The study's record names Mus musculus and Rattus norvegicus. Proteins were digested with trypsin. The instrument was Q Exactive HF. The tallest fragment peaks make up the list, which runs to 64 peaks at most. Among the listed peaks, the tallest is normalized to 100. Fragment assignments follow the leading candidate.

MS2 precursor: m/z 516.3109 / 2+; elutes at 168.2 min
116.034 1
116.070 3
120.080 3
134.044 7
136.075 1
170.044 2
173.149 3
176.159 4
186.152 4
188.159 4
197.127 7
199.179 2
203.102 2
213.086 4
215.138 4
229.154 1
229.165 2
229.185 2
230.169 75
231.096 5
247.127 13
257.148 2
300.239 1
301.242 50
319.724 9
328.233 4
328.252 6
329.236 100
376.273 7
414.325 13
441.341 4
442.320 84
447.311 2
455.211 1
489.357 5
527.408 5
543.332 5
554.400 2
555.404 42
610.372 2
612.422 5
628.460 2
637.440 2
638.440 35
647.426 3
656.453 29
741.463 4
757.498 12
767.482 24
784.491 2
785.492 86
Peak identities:
y(2)+ +VE 247.127
b(4)+ 656.453
b(5)+ +E 785.492
b(4)-H2O+ 638.440
b(5)-H2O+ 767.482
a(4)+ 628.460
a(5)+ 757.498
cleaved tag 230.169
Possible peptides:
- (tmt)-LILSEVE (confidence 0.35)
- (tmt)-ILLSEVE (confidence 0.35)
Observed mass: 1030.607 Da